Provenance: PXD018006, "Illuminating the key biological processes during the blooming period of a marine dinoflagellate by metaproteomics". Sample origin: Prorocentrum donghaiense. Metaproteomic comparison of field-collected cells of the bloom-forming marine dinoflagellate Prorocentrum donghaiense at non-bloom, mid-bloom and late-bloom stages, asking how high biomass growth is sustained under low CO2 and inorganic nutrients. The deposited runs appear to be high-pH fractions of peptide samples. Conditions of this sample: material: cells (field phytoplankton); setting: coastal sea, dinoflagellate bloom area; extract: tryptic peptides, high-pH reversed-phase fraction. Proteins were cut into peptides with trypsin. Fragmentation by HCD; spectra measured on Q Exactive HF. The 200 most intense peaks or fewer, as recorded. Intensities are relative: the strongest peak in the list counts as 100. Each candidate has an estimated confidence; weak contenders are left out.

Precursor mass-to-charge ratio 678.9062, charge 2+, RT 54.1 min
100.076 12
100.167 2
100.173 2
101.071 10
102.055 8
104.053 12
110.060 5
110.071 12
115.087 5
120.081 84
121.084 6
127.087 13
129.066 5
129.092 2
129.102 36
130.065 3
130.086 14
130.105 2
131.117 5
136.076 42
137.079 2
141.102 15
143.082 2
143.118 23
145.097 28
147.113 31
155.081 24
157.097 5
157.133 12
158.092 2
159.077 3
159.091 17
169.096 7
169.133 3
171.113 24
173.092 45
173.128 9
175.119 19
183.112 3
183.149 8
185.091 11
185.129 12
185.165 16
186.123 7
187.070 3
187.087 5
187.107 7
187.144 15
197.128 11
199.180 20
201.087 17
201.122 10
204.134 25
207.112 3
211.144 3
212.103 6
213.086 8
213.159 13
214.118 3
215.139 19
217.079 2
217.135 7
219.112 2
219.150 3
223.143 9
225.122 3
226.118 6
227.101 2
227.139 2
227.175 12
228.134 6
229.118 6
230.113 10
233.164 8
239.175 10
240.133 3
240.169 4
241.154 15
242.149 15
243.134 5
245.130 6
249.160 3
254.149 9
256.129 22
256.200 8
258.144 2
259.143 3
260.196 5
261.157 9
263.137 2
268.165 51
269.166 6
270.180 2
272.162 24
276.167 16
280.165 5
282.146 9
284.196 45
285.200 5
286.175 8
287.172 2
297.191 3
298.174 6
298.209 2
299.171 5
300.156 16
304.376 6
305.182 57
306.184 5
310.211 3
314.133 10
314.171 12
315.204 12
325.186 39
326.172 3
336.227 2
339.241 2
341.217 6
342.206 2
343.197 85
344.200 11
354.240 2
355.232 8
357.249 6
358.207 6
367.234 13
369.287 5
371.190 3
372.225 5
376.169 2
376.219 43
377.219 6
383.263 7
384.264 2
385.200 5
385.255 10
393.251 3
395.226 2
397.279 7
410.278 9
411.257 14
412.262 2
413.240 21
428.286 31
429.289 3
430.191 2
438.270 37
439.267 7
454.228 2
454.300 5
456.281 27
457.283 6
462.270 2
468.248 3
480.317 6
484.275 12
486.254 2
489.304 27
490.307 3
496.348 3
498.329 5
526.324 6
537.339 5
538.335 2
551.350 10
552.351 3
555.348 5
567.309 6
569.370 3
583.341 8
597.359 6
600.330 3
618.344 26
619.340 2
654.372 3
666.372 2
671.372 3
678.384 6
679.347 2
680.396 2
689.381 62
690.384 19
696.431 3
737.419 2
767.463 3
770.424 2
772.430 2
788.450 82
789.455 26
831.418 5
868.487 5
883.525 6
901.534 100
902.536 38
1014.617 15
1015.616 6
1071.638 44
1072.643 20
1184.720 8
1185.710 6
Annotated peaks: 147.113 y1, 204.134 y2, 305.182 y3, 376.219 y4, 489.304 y5, 618.344 y6, 689.381 y7, 788.450 y8, 901.534 y9, 1014.617 y10, 1071.638 y11, 187.107 b2, 286.175 b3, 343.197 b4, 456.281 b5, 569.370 b6, 129.102 y1-H2O, 130.086 y1-NH3, 186.123 y2-H2O, 287.172 y3-H2O, 358.207 y4-H2O, 600.330 y6-H2O, 671.372 y7-H2O, 883.525 y9-H2O, 169.096 b2-H2O, 268.165 b3-H2O, 325.186 b4-H2O, 438.270 b5-H2O, 551.350 b6-H2O, 315.204 a4, 428.286 a5, 143.118 GI-CO internal, 145.097 AT-CO internal, 155.081 AT-H2O internal, 157.097 VG internal, 157.133 LA-CO internal, 159.077 TG internal, 171.113 GI internal, 173.092 AT internal, 185.129 LA internal, 185.165 IV-CO internal, 199.180 II-CO internal, 201.087 AE internal, 212.103 ATG-H2O internal, 213.159 IV internal, 215.139 EL-CO internal, 225.122 EL-H2O internal, 227.175 II internal, 230.113 ATG internal, 243.134 EL internal, 270.180 VGI internal, 282.146 VAE-H2O internal, 284.196 GII internal, 300.156 VAE internal, 314.171 AEL internal, 383.263 VGII internal, 397.279 IIVA internal, 413.240 IVAE internal, 102.055 imm(E), 130.105 y1-H2O+i, 269.166 b3-H2O+i, 285.200 GII internal+i, 306.184 y3+i, 344.200 b4+i, 377.219 y4+i, 384.264 VGII internal+i, 429.289 a5+i, 457.283 b5+i, 490.307 y5+i, 552.351 b6-H2O+i, 690.384 y7+i, 789.455 y8+i, 902.536 y9+i, 1015.616 y10+i, 1072.643 y11+i
Peptide: SVVGIIVAELATGK
Confidence: 0.99
Mods: none
Elemental formula: C61H109N15O19
Precursor mass error: -3.4 ppm
Protein: Uncharacterized protein (PCOR1329_LOCUS76329, A0ABN9XFN6)
Termini: one end was not made by the enzyme